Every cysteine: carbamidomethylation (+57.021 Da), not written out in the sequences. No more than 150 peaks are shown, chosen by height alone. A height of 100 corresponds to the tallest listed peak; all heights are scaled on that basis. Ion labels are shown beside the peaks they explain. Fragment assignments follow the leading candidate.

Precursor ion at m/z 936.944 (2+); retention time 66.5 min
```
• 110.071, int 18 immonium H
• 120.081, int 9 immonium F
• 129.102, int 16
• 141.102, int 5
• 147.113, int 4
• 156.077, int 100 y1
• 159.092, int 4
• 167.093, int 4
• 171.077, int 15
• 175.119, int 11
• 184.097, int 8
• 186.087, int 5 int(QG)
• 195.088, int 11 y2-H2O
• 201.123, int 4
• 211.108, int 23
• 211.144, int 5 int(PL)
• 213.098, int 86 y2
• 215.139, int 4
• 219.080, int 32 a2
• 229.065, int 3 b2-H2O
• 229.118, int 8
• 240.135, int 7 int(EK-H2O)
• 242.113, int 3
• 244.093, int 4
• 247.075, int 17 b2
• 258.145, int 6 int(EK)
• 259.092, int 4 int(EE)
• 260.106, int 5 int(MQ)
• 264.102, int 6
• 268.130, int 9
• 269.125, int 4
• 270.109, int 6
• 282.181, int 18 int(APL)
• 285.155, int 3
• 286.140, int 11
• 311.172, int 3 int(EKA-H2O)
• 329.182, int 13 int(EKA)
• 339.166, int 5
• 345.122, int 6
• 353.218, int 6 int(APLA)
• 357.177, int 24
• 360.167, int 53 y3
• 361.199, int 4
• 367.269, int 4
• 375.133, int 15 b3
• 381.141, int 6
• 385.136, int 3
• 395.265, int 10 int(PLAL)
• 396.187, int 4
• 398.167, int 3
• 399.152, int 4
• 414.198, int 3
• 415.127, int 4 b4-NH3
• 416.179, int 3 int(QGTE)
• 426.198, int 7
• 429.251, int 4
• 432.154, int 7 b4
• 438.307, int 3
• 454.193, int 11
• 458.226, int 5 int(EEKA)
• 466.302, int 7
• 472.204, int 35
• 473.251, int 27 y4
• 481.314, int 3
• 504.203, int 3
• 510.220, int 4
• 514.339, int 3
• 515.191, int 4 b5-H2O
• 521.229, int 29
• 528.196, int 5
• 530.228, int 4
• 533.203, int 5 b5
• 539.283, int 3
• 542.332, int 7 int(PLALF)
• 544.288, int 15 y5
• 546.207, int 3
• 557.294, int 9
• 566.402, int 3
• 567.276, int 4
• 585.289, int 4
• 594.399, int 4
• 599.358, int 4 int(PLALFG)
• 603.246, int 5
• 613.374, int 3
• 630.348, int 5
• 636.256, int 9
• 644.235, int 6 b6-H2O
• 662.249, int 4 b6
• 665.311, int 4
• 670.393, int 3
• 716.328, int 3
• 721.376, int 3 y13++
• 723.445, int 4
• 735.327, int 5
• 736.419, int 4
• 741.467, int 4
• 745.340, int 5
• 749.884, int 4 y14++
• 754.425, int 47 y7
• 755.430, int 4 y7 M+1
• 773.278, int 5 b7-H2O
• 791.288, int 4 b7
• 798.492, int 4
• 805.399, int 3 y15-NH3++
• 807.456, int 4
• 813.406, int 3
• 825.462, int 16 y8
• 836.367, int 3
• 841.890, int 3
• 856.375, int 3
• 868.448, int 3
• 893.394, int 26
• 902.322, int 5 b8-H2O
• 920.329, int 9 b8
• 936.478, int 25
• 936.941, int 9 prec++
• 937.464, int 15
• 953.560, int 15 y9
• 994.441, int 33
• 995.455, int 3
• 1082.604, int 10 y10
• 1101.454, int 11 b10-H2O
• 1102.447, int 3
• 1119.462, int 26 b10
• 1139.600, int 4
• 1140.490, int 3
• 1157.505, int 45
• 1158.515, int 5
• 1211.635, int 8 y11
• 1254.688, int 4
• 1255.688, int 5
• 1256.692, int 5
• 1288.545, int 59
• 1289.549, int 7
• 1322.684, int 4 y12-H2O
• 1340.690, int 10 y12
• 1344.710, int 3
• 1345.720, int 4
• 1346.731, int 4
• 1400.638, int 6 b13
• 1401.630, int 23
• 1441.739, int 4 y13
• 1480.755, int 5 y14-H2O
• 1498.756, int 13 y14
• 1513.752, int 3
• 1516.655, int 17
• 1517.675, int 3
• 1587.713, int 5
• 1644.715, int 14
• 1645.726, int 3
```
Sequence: DMQGTEEEKAPLALFGH
Assignment confidence: 99%
Competing matches: -
Theoretical neutral mass: 1871.8724 Da
Explained intensity: 49%
Cleavages seen: 14 of 16
Protein match: Microtubule-associated protein 2 (MAP2, P11137)
Protein positions: 212-228
Protein's organism: Homo sapiens
Neutral mass: 1871.873 Da
Order not shown by the fragments: D1-M2, P11-L12

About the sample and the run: Sample from Homo sapiens. The sample: clinical group: histologically normal; time: adult; material: frontal cortex; extract: basic reversed-phase peptide fractionation; method: basic reversed-phase fractionation, LTQ Orbitrap Elite; fraction: 09. Ions fragmented via HCD.